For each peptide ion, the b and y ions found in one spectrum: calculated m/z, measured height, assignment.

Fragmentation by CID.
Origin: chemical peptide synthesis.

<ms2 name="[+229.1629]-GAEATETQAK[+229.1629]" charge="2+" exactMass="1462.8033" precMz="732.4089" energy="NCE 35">
<mz_values>287.192 358.229 376.276 403.234 447.313 487.271 489.277 558.308 575.371 589.317 659.356 676.419 788.399 805.462 889.446 906.509 977.547 1017.505 1088.542 1106.589 1177.626</mz_values>
<intensity_values>15 38 52 2 55 91 7 67 27 1 31 100 91 41 26 66 90 38 49 44 20</intensity_values>
<label>"b1+" "b2+" "y1+" "y5++" "y2+" "b3+" "y7++" "b4+" "y3+" "y9++" "b5+" "y4+" "b6+" "y5+" "b7+" "y6+" "y7+" "b8+" "b9+" "y8+" "y9+"</label>
</ms2>

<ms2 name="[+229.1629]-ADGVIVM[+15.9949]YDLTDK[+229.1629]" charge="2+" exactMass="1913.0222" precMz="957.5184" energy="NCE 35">
<mz_values>301.207 376.276 416.234 473.256 491.303 492.266 572.324 592.350 685.408 705.434 721.394 784.477 807.418 820.461 931.512 983.525 1094.575 1130.560 1209.602 1229.629 1322.686 1342.713 1423.734 1441.781 1498.802 1538.761 1613.829</mz_values>
<intensity_values>9 100 88 33 14 2 66 15 78 97 1 66 2 25 13 31 8 23 45 26 6 22 6 9 39 38 5</intensity_values>
<label>"b1+" "y1+" "b2+" "b3+" "y2+" "y6++" "b4+" "y3+" "b5+" "y4+" "y10++" "b6+" "y12++" "y5+" "b7+" "y6+" "b8+" "y7+" "b9+" "y8+" "b10+" "y9+" "b11+" "y10+" "y11+" "b12+" "y12+"</label>
</ms2>

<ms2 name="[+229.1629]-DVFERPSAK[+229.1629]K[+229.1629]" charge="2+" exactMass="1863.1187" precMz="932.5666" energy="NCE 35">
<mz_values>345.197 376.276 572.882 591.334 710.937 720.377 733.534 744.932 760.472 804.571 876.478 891.603 988.656 1131.600 1144.757 1420.868 1488.858 1519.936</mz_values>
<intensity_values>2 2 12 1 2 4 2 5 100 1 5 1 13 1 4 1 1 2</intensity_values>
<label>"b1+" "y1+" "y6++" "b3+" "y8++" "b4+" "y2+" "b9++" "y9++" "y3+" "b5+" "y4+" "y5+" "b8+" "y6+" "y8+" "b9+" "y9+"</label>
</ms2>

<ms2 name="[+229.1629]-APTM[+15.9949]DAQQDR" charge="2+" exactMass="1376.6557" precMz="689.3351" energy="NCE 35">
<mz_values>301.207 617.300 761.370 1077.463 1203.551</mz_values>
<intensity_values>33 100 44 33 22</intensity_values>
<label>"b1+" "y5+" "b5+" "y9+" "b9+"</label>
</ms2>

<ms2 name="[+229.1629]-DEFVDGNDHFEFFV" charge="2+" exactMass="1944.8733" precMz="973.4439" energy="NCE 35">
<mz_values>345.197 474.240 556.246 613.759 621.308 629.781 688.334 703.315 720.377 736.828 767.836 801.349 825.393 835.404 841.370 892.425 914.904 940.420 1006.468 1111.484 1121.495 1226.511 1258.554 1325.580 1405.622 1534.665 1601.691</mz_values>
<intensity_values>3 4 1 1 9 20 3 22 10 1 87 2 5 30 100 6 83 3 3 12 15 4 8 1 2 1 1</intensity_values>
<label>"b1+" "b2+" "y9++" "y10++" "b3+" "b9++" "y5+" "b10++" "b4+" "y12++" "b11++" "y13++" "y6+" "b5+" "b12++" "b6+" "b13++" "y7+" "b7+" "y9+" "b8+" "y10+" "b9+" "y11+" "b10+" "b11+" "y13+"</label>
</ms2>

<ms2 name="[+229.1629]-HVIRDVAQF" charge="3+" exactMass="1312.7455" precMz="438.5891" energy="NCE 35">
<mz_values>166.086 290.194 294.145 365.182 367.229 368.193 425.758 466.298 475.293 510.811 574.841 579.277</mz_values>
<intensity_values>22 2 2 3 3 2 4 1 10 47 100 3</intensity_values>
<label>"y1+" "b3++" "y2+" "y3+" "b1+" "y6++" "b5++" "b2+" "b6++" "b7++" "b8++" "y5+"</label>
</ms2>

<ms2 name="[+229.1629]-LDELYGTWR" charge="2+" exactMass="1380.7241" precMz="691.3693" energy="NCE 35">
<mz_values>260.137 341.669 343.254 361.198 398.211 458.281 462.246 519.267 520.246 587.324 682.331 700.408 795.415 863.471 920.493 924.457 1021.540 1039.484 1207.620</mz_values>
<intensity_values>1 4 17 9 4 100 2 17 10 54 93 27 35 34 18 85 30 31 14</intensity_values>
<label>"y4++" "y5++" "b1+" "y2+" "y6++" "b2+" "y3+" "y4+" "y8++" "b3+" "y5+" "b4+" "y6+" "b5+" "b6+" "y7+" "b7+" "y8+" "b8+"</label>
</ms2>

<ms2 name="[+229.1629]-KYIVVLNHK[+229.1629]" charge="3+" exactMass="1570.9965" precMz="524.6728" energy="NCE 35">
<mz_values>257.171 314.192 317.710 358.265 367.244 370.734 376.276 416.778 420.269 469.803 473.320 513.335 530.342 598.871 607.877 627.378 634.413 733.481 740.462 832.549 839.530 945.633 1059.676</mz_values>
<intensity_values>21 18 4 4 33 21 65 26 23 12 35 100 4 30 9 54 44 42 23 28 5 11 9</intensity_values>
<label>"y2++" "y3++" "b3++" "b1+" "b4++" "y4++" "y1+" "b5++" "y5++" "y6++" "b6++" "y2+" "b7++" "b8++" "y8++" "y3+" "b3+" "b4+" "y4+" "b5+" "y5+" "b6+" "b7+"</label>
</ms2>

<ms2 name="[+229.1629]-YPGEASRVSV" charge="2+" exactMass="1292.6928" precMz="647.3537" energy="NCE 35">
<mz_values>393.234 451.241 490.286 495.764 545.298 547.320 588.814 618.357 676.350 747.400 804.421 834.419 901.474</mz_values>
<intensity_values>55 2 1 24 7 3 13 20 19 9 3 3 100</intensity_values>
<label>"b1+" "y9++" "b2+" "b7++" "b8++" "y5+" "b9++" "y6+" "b4+" "y7+" "y8+" "b6+" "y9+"</label>
</ms2>

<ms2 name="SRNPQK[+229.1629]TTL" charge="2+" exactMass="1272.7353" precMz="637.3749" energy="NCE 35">
<mz_values>228.122 244.140 292.151 334.197 358.183 410.260 455.236 458.787 470.780 515.808 521.304 571.828 583.295 593.859 691.455 819.514 916.567 940.553 1030.609 1041.600</mz_values>
<intensity_values>3 22 3 7 36 3 3 23 34 8 40 100 28 17 21 7 98 1 44 2</intensity_values>
<label>"b4++" "b2+" "b5++" "y3+" "b3+" "y5++" "b4+" "y6++" "b6++" "y7++" "b7++" "b8++" "b5+" "y8++" "y4+" "y5+" "y6+" "b6+" "y7+" "b7+"</label>
</ms2>

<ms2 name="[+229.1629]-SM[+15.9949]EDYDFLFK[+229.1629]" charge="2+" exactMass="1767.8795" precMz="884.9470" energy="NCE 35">
<mz_values>376.276 523.344 708.307 783.497 986.397 1061.587 1176.614 1246.550 1393.618</mz_values>
<intensity_values>22 22 33 100 67 78 11 11 11</intensity_values>
<label>"y1+" "y2+" "b4+" "y4+" "b6+" "y6+" "y7+" "b8+" "b9+"</label>
</ms2>

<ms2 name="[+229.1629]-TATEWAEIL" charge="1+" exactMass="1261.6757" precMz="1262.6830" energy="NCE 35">
<mz_values>402.255 503.303 632.345 818.425 861.435 889.462 1018.504 1131.588</mz_values>
<intensity_values>2 4 21 24 2 31 100 90</intensity_values>
<label>"b2+" "b3+" "b4+" "b5+" "y7+" "b6+" "b7+" "b8+"</label>
</ms2>

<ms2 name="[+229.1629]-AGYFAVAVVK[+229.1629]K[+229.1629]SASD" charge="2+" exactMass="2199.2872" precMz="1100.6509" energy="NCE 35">
<mz_values>358.229 521.292 596.869 646.403 668.361 681.922 731.456 732.953 736.404 739.398 766.974 838.466 840.508 909.503 911.582 922.040 950.551 955.098 990.616 1008.572 1034.132 1093.662 1107.640 1192.730 1291.799 1362.836 1461.904 1464.898 1532.941 1680.010 1843.073 1900.094</mz_values>
<intensity_values>7 34 10 7 53 15 5 8 29 73 8 83 27 63 100 12 20 46 80 56 71 5 8 59 36 69 20 20 24 20 3 5</intensity_values>
<label>"b2+" "b3+" "y7++" "y8++" "b4+" "y9++" "y10++" "b10++" "y5+" "b5+" "y11++" "b6+" "y12++" "b7+" "b11++" "y13++" "y14++" "b12++" "b13++" "b8+" "b14++" "y6+" "b9+" "y7+" "y8+" "y9+" "y10+" "b10+" "y11+" "y12+" "y13+" "y14+"</label>
</ms2>

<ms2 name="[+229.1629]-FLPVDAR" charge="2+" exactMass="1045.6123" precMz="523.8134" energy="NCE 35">
<mz_values>175.119 230.629 246.156 361.183 377.239 460.251 490.323 557.304 587.375 670.388 686.444 801.471 872.508</mz_values>
<intensity_values>8 11 72 9 14 4 30 12 5 10 17 100 9</intensity_values>
<label>"y1+" "y4++" "y2+" "y3+" "b1+" "y4+" "b2+" "y5+" "b3+" "y6+" "b4+" "b5+" "b6+"</label>
</ms2>